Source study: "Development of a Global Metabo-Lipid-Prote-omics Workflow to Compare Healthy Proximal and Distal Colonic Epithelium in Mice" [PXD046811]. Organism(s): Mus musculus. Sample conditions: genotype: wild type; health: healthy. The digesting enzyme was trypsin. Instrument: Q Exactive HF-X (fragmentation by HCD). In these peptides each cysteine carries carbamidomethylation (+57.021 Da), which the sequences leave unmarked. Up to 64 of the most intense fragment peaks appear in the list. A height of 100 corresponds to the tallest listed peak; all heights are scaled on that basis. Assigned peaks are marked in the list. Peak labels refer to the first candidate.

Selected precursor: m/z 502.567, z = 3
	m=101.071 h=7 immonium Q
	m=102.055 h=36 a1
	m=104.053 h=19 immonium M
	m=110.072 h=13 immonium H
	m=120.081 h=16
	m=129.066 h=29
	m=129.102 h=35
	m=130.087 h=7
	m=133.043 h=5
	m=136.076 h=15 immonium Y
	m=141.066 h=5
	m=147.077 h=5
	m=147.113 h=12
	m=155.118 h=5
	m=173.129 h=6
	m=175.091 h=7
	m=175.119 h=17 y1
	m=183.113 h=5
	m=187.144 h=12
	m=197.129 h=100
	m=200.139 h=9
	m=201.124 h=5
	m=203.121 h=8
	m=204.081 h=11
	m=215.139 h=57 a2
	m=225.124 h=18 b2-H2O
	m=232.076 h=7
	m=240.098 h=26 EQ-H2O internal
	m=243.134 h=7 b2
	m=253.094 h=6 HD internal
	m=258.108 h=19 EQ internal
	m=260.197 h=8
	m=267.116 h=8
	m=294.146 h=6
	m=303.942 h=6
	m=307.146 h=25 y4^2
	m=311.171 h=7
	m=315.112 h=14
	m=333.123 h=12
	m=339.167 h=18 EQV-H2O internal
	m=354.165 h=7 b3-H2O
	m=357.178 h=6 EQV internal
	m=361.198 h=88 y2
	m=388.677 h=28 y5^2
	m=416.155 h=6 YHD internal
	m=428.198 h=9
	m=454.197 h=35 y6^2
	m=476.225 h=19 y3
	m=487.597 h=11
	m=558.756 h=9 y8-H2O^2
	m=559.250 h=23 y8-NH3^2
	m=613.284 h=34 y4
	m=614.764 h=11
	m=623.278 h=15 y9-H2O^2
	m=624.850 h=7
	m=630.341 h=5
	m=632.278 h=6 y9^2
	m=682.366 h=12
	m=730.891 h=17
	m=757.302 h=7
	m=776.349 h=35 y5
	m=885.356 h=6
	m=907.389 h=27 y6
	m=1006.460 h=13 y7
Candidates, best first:
- EIEQVMYHDWR	very strong, 99%
Modifications: none
Chemical formula: C67H96N18O20S
Cleavages seen: 8 of 10
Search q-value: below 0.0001
Precursor neutral mass: 1504.679 Da